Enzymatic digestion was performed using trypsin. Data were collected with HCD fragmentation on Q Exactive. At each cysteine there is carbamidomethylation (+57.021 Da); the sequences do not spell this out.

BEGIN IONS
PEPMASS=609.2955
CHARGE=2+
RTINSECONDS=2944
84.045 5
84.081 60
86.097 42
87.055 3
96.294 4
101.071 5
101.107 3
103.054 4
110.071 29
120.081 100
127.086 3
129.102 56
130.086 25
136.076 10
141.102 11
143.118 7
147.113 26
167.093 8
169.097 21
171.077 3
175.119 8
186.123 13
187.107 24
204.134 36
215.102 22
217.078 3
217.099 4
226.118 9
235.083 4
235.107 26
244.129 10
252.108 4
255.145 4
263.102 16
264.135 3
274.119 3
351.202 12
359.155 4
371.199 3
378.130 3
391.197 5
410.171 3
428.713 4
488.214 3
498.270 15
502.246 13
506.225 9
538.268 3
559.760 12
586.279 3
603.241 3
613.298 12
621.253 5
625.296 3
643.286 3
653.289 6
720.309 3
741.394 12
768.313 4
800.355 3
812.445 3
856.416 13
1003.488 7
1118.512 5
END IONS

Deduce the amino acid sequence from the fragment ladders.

The uncharged mass of the precursor at m/z 609.2955 (2+) is 1216.576 Da.

y ladder, read from the C-terminal end, beginning with water plus a proton (19.018):
y1 147.113: +128.095 = K
y2 204.134: +57.021 = G
y3 351.202: +147.068 = F
y4 498.270: +147.068 = F
y5 613.298: +115.028 = D
y6 741.394: +128.096 = K
y7 856.416: +115.022 = D
y8 1003.488: +147.072 = F
y9 1118.512: +115.024 = D
From the last y ion to the intact peptide (MH+): 99.07 = V

Record: peptide VDFDKDFFGK, matched; mass 1216.576 Da, calculated.

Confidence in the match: firm, 99%
Peak labels:
m/z 120.081: imm(F)
m/z 84.081: imm(K-NH3)
m/z 129.102: y1-H2O
m/z 204.134: y2
m/z 235.107: int(DF-CO)
m/z 147.113: y1
m/z 130.086: y1-NH3
m/z 187.107: a2
m/z 215.102: b2
m/z 263.102: int(DF)
m/z 498.270: y4
m/z 502.246: y8++
m/z 856.416: y7
m/z 186.123: y2-H2O
m/z 741.394: y6
m/z 613.298: y5
m/z 559.760: y9++
m/z 351.202: y3
m/z 244.129: int(DK)
m/z 506.225: int(DFDK)
m/z 1003.488: y8
m/z 1118.512: y9
m/z 391.197: int(FDK)
m/z 428.713: y7++
m/z 359.155: int(DKD)
m/z 378.130: int(DFD)
m/z 101.107: imm(K)
m/z 410.171: int(DFF)
m/z 538.268: int(KDFF)
m/z 371.199: y6++